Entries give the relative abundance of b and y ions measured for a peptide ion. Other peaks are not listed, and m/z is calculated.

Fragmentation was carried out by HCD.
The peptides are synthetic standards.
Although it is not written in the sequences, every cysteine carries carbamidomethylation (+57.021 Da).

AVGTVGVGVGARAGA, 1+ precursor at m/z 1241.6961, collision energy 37
171.11: 219 (b2+), 228.13: 243 (b3+), 329.18: 284 (b4+)
485.27: 187 (b6+), 1024.59: 252 (b12+), 1170.66: 1000 (y14+)

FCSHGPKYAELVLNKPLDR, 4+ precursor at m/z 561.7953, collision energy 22
175.12: 199 (y1+), 250.65: 203 (y4++), 308.11: 235 (b2+)
371.71: 86 (y6++), 407.69: 102 (b7++), 428.26: 114 (y7++)
477.60: 67 (y12+++), 477.79: 71 (y8++), 489.22: 85 (b8++)
500.28: 720 (y4+), 524.74: 152 (b9++), 532.20: 58 (b4+)
534.33: 109 (y9++), 571.66: 177 (y15+++), 582.30: 123 (b15+++)
589.26: 78 (b10++), 598.85: 126 (y10++), 617.35: 149 (y16+++)
628.38: 67 (y5+), 634.37: 131 (y11++), 645.80: 244 (b11++)
646.36: 1000 (y17+++), 690.69: 236 (b18+++), 695.33: 445 (b12++)
699.70: 792 (y18+++), 715.90: 172 (y12++), 751.88: 216 (b13++)
808.90: 143 (b14++)

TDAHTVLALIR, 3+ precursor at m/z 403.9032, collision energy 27
175.12: 179 (y1+), 201.15: 45 (y3++), 213.09: 9 (b4++)
217.08: 95 (b2+), 236.67: 15 (y4++), 263.62: 51 (b5++)
288.20: 319 (y2+), 293.21: 25 (y5++), 313.15: 38 (b6++)
369.69: 11 (b7++), 401.29: 561 (y3+), 425.18: 130 (b4+)
461.80: 151 (y8++), 472.32: 1000 (y4+), 497.31: 74 (y9++)
526.23: 175 (b5+), 554.83: 218 (y10++), 585.41: 551 (y5+)
625.29: 262 (b6+), 684.48: 158 (y6+), 738.38: 89 (b7+)
785.52: 255 (y7+), 809.42: 45 (b8+)

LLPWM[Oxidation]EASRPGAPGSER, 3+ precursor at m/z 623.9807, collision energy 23
175.12: 5 (y1+), 227.18: 177 (b2+), 324.23: 4 (b3+)
463.74: 3 (y9++), 507.26: 17 (y10++), 542.78: 19 (y11++)
545.27: 12 (y5+), 550.78: 12 (b9++), 607.30: 37 (y12++)
680.82: 70 (y13++), 770.38: 17 (y8+), 773.86: 50 (y14++)
822.38: 1000 (y15++), 878.93: 4 (y16++)

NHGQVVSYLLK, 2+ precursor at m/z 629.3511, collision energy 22
147.11: 407 (y1+), 252.11: 1000 (b2+), 260.20: 197 (y2+)
309.13: 101 (b3+), 373.28: 90 (y3+), 443.21: 89 (b8++)
499.76: 140 (b9++), 536.26: 141 (b5+), 556.30: 103 (b10++)
572.33: 336 (y10++), 623.38: 133 (y5+), 635.33: 145 (b6+)
722.44: 127 (y6+), 821.51: 92 (y7+), 885.42: 404 (b8+)
949.57: 204 (y8+), 998.51: 323 (b9+), 1006.59: 779 (y9+)
1111.59: 279 (b10+)

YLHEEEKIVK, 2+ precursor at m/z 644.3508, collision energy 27
147.11: 92 (y1+), 246.18: 105 (y2+), 277.15: 36 (b2+)
359.27: 23 (y3+), 414.21: 128 (b3+), 465.22: 11 (b7++)
487.36: 32 (y4+), 506.28: 1000 (y8++), 521.76: 41 (b8++)
543.26: 49 (b4+), 562.82: 131 (y9++), 571.30: 65 (b9++)
616.40: 24 (y5+), 672.30: 29 (b5+), 745.45: 73 (y6+)
801.34: 51 (b6+), 874.49: 173 (y7+), 929.44: 57 (b7+)
1011.55: 150 (y8+), 1042.52: 86 (b8+), 1141.59: 103 (b9+)